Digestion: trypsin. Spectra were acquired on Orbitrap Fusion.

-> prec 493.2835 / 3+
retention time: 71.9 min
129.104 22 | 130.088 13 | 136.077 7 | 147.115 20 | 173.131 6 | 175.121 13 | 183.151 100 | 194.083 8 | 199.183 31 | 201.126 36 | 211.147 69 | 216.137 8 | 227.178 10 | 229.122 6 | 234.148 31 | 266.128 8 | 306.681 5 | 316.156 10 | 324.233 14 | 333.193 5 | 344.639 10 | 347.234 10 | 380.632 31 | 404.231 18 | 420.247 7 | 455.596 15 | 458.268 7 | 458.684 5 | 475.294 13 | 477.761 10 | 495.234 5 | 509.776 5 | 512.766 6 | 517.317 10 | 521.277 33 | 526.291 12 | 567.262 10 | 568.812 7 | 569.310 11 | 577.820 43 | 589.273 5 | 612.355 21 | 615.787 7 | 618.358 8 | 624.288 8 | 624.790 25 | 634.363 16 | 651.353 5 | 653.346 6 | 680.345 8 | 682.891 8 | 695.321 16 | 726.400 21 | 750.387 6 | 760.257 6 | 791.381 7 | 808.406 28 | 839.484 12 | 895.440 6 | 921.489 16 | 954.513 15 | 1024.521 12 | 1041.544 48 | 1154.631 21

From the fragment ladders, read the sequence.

The precursor appears at m/z 493.2835 with charge 3+; its neutral mass is 1476.829 Da.

y series read C-terminus first; origin at water plus a proton (19.018):
y1 147.115: +128.097 = K
y2 234.148: +87.033 = S
y3 347.234: +113.086 = L/I
y4 475.294: +128.060 = Q
y5 612.355: +137.061 = H
y6 726.400: +114.045 = N
y7 839.484: +113.084 = L/I
y8 954.513: +115.029 = D
y9 1041.544: +87.031 = S
y10 1154.631: +113.087 = L/I
Mass difference, last y ion to MH+: 323.20 = a stretch that the mass alone does not identify

b series, N-terminal residue first, counted from a proton (1.007):
b2 211.147: +210.140 = possibly L/I + P
b3 324.233: +113.086 = L/I

Combined: (210.140 Da)LLSDLNHQLSK. These steps give only the mass of each gap. Mass does not tell L from I, so L stands for either.

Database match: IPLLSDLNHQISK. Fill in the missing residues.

210.140: IP, 210.137 by calculation
The peptide's calculated mass is 1476.830 Da.

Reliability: very high, 99%
Ions assigned:
y1 147.115
y2 234.148
y3 347.234
y4 475.294
y5 612.355
y5(2+) 306.681
y6 726.400
y7 839.484
y7(2+) 420.247
y8 954.513
y8(2+) 477.761
y9 1041.544
y9(2+) 521.277
y10 1154.631
y10(2+) 577.820
y11(2+) 634.363
y12(2+) 682.891
y12(3+) 455.596
b2 211.147
b3 324.233
y1-H2O 129.104
y1-NH3 130.088
y2-H2O 216.137
y4-NH3 458.268
y9-NH3 1024.521
y9-NH3(2+) 512.766
y10-H2O(2+) 568.812
y10-NH3(2+) 569.310
a2 183.151
internal LS-CO 173.131
internal LL-CO 199.183
internal LS 201.126
internal LL 227.178
internal DL 229.122
internal HQ 266.128
internal LSD 316.156
internal PLLSD 526.291